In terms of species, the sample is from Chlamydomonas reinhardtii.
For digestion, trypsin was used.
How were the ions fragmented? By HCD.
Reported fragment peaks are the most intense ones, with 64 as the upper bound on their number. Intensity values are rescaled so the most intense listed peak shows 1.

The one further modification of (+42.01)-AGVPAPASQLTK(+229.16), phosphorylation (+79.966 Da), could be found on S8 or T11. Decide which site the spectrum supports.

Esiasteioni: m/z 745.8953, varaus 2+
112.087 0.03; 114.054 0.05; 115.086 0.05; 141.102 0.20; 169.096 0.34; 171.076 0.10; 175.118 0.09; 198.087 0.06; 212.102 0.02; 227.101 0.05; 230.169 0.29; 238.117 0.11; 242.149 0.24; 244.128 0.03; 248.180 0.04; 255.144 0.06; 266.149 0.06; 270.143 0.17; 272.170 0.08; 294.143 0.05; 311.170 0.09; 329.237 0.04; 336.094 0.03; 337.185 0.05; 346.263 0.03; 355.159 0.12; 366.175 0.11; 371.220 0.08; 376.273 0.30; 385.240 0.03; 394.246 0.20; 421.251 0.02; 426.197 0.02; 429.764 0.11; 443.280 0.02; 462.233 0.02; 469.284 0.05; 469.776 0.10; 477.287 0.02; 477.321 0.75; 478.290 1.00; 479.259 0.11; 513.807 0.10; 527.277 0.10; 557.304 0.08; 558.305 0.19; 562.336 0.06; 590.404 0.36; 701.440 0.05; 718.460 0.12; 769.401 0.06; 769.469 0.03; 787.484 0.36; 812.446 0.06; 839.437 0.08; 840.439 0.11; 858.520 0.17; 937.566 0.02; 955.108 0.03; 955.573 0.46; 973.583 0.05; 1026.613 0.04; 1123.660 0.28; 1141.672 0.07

It sits on S8: (+42.01)-AGVPAPAS(+79.97)QLTK(+229.16). What is seen for y2 at 477.321, y3 at 590.404 and y4 at 718.460 fits S8 and does not fit T11.

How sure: confident, 99%
Fragment annotation: 376.27 [y1] | 477.32 [y2] | 590.40 [y3] | 718.46 [y4] | 527.28 [y7²⁺] | 114.05 [b1] | 171.08 [b2] | 270.14 [b3] | 701.44 [y4-NH3] | 787.48 [y5-H3PO4] | 858.52 [y6-H3PO4] | 429.76 [y6-H3PO4²⁺] | 955.57 [y7-H3PO4] | 478.29 [y7-H3PO4²⁺] | 1026.61 [y8-H3PO4] | 513.81 [y8-H3PO4²⁺] | 1123.66 [y9-H3PO4] | 562.34 [y9-H3PO4²⁺] | 242.15 [a3] | 141.10 [int(PA-CO)] | 169.10 [int(PA)] | 266.15 [int(PAP)] | 336.09 [int(PAS(+79.97))] | 337.19 [int(PAPA)] | 230.17 [intact tag]